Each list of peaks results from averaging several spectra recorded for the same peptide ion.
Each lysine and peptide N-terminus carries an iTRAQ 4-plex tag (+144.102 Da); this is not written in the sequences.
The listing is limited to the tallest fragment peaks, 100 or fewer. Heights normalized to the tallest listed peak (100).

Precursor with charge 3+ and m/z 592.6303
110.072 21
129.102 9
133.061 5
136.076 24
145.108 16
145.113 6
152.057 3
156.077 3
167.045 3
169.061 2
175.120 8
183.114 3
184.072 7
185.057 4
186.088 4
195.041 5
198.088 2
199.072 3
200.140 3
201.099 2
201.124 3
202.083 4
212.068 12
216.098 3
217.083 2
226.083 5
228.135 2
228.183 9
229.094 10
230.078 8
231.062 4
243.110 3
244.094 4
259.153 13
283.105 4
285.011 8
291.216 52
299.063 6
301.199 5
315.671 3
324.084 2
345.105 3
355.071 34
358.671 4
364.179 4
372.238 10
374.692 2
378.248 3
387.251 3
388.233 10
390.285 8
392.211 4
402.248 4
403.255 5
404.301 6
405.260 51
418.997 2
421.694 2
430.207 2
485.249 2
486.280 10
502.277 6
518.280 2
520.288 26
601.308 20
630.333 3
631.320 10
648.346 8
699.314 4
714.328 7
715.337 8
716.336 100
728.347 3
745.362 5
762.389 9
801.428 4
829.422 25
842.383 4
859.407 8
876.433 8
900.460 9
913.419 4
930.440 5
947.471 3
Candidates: {"NINDDIANNQDNK": "very high"}
Modifications: only the fixed ones
Molecular formula: C66[13C]6H118N22[15N]2O28
Intensity explained: 63%
Backbone bonds with an ion: 12 of 12
Identified fragments:
716.336  b5
291.216  y1
405.260  y2
520.288  y3
829.422  b6
601.308  b4
145.108  intact tag
259.153  b1
631.320  y4-NH3
372.238  b2
388.233  y2-NH3
486.280  b3
229.094  internal NN
900.460  b7
762.389  y5
648.346  y4
876.433  y6
859.407  y6-NH3
230.078  internal ND
502.277  y3-H2O
930.440  y7-NH3
745.362  y5-NH3
699.314  b5-NH3
801.428  a6
231.062  internal DD
186.088  internal AN
244.094  internal QD
202.083  internal ND-CO
200.140  internal IN-CO
630.333  y4-H2O
243.110  internal NQ
216.098  internal QD-CO
345.105  internal NDD
947.471  y7
387.251  y2-H2O
315.671  y4-H2O^2+
228.135  internal IN
430.207  y6-NH3^2+
201.099  internal NN-CO

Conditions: Taxon: Plasmodium falciparum. The data were collected using HCD fragmentation.